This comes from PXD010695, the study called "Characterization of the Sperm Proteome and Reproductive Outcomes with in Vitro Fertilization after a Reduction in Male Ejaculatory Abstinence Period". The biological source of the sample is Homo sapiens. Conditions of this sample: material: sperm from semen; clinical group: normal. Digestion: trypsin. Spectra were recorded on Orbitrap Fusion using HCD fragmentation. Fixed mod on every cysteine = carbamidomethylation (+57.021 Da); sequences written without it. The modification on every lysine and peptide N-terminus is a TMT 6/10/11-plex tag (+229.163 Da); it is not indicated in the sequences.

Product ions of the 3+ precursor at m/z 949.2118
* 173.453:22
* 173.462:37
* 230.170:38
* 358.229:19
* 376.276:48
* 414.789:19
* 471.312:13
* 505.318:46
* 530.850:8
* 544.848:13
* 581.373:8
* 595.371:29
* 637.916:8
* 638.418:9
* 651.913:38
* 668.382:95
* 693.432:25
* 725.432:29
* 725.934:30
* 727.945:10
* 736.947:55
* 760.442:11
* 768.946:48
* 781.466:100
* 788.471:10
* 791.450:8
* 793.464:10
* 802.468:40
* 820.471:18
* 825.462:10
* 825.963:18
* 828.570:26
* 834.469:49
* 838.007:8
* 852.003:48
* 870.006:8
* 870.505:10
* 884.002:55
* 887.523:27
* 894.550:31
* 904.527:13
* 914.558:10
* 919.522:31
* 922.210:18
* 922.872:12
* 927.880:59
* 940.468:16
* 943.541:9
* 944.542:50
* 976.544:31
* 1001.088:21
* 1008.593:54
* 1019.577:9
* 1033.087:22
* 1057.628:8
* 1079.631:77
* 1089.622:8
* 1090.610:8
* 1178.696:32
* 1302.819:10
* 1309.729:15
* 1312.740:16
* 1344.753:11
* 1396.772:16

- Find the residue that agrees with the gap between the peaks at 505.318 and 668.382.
  Peak-to-peak difference 163.064; matches tyrosine (Y), residue mass 163.063.

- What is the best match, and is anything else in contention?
  QIKPYTLM[+15.9949]SMVANLLYEK [99%]

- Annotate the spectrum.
  y1 = 376.276 | y2 = 505.318 | y3 = 668.382 | y4 = 781.466 | y5 = 894.550 | y6 = 1008.593 | y7 = 1079.631 | y8 = 1178.696 | y9 = 1309.729 | y10 = 1396.772 | b1 = 358.229 | b2 = 471.312 | b3 = 828.570 | b3++ = 414.789 | b5++ = 544.848 | b6++ = 595.371 | b7 = 1302.819 | b7++ = 651.913 | b8++ = 725.432 | b9++ = 768.946 | b10++ = 834.469 | b11++ = 884.002 | b12++ = 919.522 | b13++ = 976.544 | b14++ = 1033.087 | b15++ = 1089.622 | b10-H2O++ = 825.462 | parent-CH4SO+++ = 927.880 | parent-NH3+++ = 943.541 | tag ion = 230.170 | b8++ isotope = 725.934 | b10-H2O++ isotope = 825.963

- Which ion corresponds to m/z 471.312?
  What appears at m/z 471.312 is b2, namely the first 2 residues (QI), charge 1+.

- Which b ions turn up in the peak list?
  b1, b2, b3, b5, b6, b7, b8, b9, b10, b11, b12, b13, b14 and b15.